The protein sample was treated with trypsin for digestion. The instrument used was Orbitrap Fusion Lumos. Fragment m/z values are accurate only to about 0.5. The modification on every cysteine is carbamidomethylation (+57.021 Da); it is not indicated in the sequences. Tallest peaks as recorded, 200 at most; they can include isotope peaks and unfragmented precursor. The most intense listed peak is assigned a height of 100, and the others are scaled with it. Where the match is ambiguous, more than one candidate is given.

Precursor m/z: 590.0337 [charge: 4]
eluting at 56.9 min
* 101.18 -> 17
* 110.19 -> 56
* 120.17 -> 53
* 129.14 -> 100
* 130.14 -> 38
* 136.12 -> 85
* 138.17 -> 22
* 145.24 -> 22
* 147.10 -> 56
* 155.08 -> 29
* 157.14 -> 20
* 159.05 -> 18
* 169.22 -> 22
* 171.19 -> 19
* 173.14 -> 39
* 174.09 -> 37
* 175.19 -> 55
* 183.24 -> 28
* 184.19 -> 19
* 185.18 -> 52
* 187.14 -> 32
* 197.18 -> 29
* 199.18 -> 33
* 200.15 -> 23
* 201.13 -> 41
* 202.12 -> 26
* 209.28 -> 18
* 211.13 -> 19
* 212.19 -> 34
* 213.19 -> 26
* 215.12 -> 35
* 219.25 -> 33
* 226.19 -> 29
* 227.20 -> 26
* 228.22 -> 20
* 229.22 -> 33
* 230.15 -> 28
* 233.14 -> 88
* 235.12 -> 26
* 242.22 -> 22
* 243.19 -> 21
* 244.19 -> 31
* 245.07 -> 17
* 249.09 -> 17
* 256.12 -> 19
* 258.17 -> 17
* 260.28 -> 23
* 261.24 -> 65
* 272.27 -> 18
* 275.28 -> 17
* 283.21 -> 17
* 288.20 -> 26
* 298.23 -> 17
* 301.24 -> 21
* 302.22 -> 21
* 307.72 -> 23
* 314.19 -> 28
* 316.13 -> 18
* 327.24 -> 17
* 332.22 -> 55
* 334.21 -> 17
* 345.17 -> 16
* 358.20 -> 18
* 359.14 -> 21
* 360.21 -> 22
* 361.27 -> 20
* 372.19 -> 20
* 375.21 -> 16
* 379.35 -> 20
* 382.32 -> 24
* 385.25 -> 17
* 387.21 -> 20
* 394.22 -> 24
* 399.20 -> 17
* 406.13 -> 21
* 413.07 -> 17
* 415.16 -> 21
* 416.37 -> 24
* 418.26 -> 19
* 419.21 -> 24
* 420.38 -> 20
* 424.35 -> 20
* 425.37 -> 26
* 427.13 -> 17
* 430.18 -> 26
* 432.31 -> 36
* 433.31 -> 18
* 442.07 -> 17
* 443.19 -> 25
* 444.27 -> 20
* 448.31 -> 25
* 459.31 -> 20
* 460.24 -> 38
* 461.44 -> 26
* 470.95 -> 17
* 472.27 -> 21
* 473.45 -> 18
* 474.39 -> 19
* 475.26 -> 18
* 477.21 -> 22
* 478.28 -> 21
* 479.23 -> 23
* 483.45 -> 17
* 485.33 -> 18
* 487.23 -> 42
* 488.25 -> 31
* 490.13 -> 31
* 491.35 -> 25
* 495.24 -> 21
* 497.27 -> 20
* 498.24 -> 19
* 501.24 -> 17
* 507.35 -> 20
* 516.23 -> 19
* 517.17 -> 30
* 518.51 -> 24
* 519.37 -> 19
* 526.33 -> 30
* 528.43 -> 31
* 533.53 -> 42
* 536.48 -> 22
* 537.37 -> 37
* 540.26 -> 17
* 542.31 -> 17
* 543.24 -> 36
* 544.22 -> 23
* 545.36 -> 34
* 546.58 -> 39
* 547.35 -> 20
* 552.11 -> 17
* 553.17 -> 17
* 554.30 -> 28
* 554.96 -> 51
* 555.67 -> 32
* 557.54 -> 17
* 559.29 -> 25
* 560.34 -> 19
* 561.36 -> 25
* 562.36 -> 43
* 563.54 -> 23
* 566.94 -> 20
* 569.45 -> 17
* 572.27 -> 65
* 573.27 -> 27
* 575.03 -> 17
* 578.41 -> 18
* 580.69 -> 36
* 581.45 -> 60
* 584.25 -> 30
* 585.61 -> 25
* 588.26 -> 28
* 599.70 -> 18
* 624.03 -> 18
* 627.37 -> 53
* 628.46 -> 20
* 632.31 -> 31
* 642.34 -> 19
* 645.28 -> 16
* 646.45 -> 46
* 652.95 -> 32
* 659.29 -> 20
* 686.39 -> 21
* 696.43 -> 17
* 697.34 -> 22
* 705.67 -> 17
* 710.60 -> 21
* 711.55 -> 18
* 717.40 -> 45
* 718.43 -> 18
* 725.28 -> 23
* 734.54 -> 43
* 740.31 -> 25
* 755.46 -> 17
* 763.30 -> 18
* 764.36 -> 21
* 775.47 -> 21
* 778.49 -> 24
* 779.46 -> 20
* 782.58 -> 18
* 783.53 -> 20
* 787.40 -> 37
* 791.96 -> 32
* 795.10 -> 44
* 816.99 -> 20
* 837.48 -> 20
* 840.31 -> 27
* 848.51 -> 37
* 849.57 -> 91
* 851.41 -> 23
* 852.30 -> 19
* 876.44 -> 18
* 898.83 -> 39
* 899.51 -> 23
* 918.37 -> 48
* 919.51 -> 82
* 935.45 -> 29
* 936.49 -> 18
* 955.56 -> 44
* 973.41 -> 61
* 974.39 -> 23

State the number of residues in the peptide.
The peptide has 22 residues.

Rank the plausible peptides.
AGTAM[Oxidation]LVDDYGHHPTEVDATIK
Confidence in the match: very high
Other candidates: none

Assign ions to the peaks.
110.19 [H immonium], 129.14 [b(2) or y(1)-H2O], 136.12 [Y immonium], 147.10 [y(1)], 260.28 [y(2)], 301.24 [b(4)], 432.31 [y(4)], 528.43 [y(14)^3 or b(15)^3], 561.36 [b(6)], 646.45 [y(6)], 652.95 [y(12)^2], 734.54 [y(13)^2], 775.47 [y(7) or b(8)], 791.96 [y(14)^2 or b(15)^2], 849.57 [y(15)^2], 876.44 [y(8)], 898.83 [y(16)^2], 955.56 [y(17)^2], 973.41 [y(9)], 974.39 [y(9) 13C]

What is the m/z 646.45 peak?
The ion observed at m/z 646.45 is y(6). It represents the last 6 residues (VDATIK), charge 1+.